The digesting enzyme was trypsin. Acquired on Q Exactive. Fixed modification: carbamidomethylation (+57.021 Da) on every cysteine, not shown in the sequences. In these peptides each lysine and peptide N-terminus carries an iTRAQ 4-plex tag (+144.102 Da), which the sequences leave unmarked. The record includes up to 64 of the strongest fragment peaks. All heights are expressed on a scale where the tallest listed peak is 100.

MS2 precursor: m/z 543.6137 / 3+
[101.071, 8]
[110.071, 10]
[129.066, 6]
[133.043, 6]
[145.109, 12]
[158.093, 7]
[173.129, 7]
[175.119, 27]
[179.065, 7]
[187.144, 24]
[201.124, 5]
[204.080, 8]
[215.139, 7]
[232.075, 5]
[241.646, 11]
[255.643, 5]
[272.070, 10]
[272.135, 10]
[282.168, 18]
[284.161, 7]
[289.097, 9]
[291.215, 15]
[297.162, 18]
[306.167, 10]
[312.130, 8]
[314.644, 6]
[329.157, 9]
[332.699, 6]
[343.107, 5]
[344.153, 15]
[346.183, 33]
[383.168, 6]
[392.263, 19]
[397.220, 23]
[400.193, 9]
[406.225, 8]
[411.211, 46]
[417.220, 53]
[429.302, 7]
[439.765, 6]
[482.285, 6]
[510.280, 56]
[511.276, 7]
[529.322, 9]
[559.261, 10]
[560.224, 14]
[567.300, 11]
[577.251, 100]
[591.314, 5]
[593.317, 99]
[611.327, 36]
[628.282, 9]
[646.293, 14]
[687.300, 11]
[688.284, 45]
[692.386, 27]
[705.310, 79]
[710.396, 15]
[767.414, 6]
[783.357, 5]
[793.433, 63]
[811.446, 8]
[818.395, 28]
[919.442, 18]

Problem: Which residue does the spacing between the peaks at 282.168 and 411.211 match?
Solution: The separation is 129.043, consistent with glutamate (E) at residue mass 129.043.

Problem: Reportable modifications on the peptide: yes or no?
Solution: The answer is no.

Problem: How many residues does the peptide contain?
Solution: Residue count: 13.

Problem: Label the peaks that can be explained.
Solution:
175.119,y1
346.183,y3
417.220,y4
577.251,y5
705.310,y6
818.395,y7
919.442,y8
282.168,b1
411.211,b2
510.280,b3
255.643,b3^2
611.327,b4
306.167,b4^2
710.396,b5
811.446,b6
406.225,b6^2
158.093,y1-17
272.135,y2-17
329.157,y3-17
400.193,y4-17
560.224,y5-17
688.284,y6-17
593.317,b4-18
297.162,b4-18^2
692.386,b5-18
793.433,b6-18
397.220,b6-18^2
482.285,a3
129.066,internal AG
173.129,internal VT-28
187.144,internal TL-28
201.124,internal VT
204.080,internal CA-28
215.139,internal TL
232.075,internal CA
289.097,internal QC
101.071,Q immonium
110.071,H immonium
133.043,C(cam) immonium
145.109,intact tag

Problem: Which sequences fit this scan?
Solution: HEVTVTLQCAGNR, probability 99%

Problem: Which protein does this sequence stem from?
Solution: Sulfite oxidase, mitochondrial (Suox, Q8R086), residues 257 to 269.

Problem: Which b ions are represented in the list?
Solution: b1, b2, b3, b4, b5 and b6.